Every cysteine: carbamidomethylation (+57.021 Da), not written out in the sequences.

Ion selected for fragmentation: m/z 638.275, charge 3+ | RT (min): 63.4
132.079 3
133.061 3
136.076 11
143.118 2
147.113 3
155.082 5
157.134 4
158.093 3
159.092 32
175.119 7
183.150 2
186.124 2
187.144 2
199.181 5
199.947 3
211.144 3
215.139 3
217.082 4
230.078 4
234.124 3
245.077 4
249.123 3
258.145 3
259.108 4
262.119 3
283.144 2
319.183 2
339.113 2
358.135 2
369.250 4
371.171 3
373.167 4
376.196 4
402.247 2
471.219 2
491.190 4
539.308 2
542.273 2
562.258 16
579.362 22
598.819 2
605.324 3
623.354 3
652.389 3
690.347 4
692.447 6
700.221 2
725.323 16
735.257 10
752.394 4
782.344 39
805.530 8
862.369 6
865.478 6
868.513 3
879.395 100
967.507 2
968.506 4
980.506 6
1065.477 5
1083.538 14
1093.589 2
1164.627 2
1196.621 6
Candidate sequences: {"DENDNFIWPGYGENSR": "99%"}
PTMs: none
Molecular formula: C83H113N23O30
Monoisotopic mass: 1911.8024 Da
Intensity explained: 62%
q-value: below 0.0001
Observed mass: 1911.803 Da
Fragment ions: y1+ at 175.119, y3+ at 376.196, y5+ at 562.258, y6+ at 725.323, y7+ at 782.344, y8+ at 879.395, y9+ at 1065.477, b2+ at 245.077, b6+ at 735.257, y1-NH3+ at 158.093, y8-NH3+ at 862.369, a2+ at 217.082, internal PG at 155.082, internal ND at 230.078, internal NF-CO at 234.124, internal NF at 262.119, internal NDNF at 491.190, Y immonium at 136.076, W immonium at 159.092

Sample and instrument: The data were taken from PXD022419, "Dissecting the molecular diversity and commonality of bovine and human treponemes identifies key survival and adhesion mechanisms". Experimental condition: organism: Treponema phagedenis; material: cell pellet. The enzyme used for digestion was trypsin. MS used: Q Exactive.